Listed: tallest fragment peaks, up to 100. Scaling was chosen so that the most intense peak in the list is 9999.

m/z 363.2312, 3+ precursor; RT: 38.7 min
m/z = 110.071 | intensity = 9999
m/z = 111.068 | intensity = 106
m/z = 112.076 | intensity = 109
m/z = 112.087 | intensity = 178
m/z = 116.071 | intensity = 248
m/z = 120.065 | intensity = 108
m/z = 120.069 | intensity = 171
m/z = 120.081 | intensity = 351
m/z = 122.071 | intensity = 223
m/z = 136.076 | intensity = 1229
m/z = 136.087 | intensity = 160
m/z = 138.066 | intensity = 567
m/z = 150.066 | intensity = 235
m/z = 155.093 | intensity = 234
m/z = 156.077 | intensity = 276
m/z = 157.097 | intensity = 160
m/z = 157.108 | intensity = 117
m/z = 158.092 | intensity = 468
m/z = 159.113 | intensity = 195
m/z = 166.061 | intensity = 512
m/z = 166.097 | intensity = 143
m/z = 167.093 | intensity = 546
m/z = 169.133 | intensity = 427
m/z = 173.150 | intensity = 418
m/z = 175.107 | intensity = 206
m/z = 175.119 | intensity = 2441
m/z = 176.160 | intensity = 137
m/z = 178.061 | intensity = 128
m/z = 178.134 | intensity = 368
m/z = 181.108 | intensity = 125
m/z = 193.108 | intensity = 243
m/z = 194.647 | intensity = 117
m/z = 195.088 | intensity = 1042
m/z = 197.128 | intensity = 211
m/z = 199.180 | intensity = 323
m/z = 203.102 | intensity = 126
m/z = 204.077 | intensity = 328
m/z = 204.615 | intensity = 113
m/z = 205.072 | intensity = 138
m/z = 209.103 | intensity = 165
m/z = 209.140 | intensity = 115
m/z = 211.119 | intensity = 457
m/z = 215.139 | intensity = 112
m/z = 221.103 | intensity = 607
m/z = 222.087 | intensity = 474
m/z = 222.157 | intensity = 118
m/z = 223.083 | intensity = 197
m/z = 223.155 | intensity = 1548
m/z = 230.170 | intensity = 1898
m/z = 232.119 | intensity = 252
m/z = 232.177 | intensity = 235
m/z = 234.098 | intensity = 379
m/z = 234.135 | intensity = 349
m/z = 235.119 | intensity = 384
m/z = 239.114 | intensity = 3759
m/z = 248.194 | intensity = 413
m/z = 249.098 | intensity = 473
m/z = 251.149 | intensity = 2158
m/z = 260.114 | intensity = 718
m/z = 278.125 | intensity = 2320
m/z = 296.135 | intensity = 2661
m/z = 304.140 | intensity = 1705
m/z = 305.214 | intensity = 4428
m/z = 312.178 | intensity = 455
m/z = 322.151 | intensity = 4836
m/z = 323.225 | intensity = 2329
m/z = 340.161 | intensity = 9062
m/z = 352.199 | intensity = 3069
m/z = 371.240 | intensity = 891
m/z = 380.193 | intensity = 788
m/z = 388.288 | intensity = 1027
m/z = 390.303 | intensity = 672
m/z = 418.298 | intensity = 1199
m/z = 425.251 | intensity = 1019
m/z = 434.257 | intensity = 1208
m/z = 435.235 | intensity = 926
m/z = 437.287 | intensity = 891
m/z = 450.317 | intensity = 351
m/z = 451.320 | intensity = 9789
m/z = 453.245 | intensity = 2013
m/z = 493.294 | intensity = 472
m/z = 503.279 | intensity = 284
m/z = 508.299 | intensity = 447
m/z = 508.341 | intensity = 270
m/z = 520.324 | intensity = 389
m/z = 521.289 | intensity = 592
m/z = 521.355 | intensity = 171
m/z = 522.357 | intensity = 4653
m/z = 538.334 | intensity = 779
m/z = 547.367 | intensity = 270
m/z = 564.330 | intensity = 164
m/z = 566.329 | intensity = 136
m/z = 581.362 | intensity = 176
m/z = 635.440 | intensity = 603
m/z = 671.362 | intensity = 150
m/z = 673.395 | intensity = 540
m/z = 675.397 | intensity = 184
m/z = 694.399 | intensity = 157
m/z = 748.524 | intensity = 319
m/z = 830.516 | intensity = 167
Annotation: y1+ (451.320) | y2+ (522.357) | y3+ (635.440) | y4+ (748.524) | b2+ (203.102) | b3+ (340.161) | b4+ (453.245) | b5+ (566.329) | b3-H2O+ (322.151) | b4-H2O+ (435.235) | a2+ (175.107) | a4+ (425.251) | a5+ (538.334) | int. TH-CO (211.119) | int. TH-H2O (221.103) | int. HL-CO (223.155) | int. TH (239.114) | int. HL (251.149) | int. THL (352.199) | imm. H (110.071) | intact tag (305.214)
Shortlist:
- TTHLIAK(+304.21), 0.90
PTMs: a TMTpro tag on K7
Molecular formula: C43[13C]7H87N11[15N]2O13
Error: -0.4 ppm
Bond coverage: 5 of 6
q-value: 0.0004
Precursor neutral mass: 1086.672 Da
Residues the ladder does not order: none

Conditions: The sample material stems from Mus musculus. Experimental condition: material: chondrocytes; extract: total protein (unenriched); fraction: 09. For digestion, trypsin was used. The instrument was Orbitrap Fusion Lumos.